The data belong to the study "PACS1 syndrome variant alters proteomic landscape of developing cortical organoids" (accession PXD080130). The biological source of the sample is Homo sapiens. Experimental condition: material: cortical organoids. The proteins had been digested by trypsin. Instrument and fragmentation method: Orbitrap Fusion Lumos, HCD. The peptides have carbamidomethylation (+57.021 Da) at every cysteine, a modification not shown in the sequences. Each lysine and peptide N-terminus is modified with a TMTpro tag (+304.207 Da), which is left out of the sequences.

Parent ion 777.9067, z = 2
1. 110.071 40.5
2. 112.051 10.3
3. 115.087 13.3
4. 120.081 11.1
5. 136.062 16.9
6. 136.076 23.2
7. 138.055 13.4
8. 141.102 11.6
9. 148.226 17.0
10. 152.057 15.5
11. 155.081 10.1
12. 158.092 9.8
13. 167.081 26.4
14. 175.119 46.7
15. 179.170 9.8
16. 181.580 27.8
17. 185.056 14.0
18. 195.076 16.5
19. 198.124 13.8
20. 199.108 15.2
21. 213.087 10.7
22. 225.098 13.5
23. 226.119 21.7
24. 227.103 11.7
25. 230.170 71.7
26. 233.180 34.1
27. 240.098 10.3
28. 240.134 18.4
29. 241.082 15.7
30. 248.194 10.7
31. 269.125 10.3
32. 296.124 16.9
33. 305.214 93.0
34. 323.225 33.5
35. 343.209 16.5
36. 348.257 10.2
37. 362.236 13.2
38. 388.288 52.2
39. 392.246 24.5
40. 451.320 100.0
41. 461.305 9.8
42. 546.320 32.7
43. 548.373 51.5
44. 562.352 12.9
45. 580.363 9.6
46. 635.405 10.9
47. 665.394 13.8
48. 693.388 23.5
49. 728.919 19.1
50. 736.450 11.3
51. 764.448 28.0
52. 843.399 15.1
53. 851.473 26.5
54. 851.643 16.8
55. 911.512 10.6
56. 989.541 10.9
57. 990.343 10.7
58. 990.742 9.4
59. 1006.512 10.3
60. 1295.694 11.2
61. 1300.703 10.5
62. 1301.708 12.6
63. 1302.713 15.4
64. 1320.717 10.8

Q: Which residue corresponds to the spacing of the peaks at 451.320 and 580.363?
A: Gap: 129.043 | Match: glutamate (E) | Residue mass: 129.043

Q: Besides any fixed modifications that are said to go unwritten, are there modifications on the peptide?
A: Yep: phosphorylation on T3.

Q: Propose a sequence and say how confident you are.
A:
- SAT(ph)FPSEK: 98%

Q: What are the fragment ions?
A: 120.081 (immonium F); 305.214 (intact tag); 392.246 (b1); 451.320 (y1); 546.320 (b3-H3PO4); 562.352 (y2-H2O); 580.363 (y2); 693.388 (b4-H3PO4); 728.919 (p-H3PO4 2+); 764.448 (y4); 911.512 (y5); 1006.512 (b7-H3PO4)

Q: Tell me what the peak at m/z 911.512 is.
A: Assignment for m/z 911.512: y5, i.e. the last 5 residues (FPSEK), charge 1+.

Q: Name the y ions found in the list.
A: y1, y2, y4 and y5.

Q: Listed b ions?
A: b1.